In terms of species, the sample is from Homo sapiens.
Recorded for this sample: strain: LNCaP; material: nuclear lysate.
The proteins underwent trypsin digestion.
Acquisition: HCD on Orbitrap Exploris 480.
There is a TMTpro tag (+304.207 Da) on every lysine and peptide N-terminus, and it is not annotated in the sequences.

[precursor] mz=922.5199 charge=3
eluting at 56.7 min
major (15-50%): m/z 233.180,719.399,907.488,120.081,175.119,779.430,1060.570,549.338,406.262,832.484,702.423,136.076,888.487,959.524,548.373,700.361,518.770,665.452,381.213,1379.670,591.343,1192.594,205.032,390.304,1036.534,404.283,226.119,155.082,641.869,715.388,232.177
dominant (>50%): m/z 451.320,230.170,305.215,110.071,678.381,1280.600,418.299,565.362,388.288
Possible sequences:
1) TANQLMNDFAEKETLK [fairly confident]
Modifications: only the fixed ones
Backbone bonds with an ion: 7 of 15
Measured neutral mass: 2764.538 Da
Order not fixed by the main ion series: A2-N3, M6-D8, F9-E13, T14-L15
Peak assignments: 120.081 imm(F), 305.215 tag ion, 406.262 b1, 451.320 y1, 591.343 b3, 665.452 y3, 719.399 b4, 832.484 b5, 1192.594 b8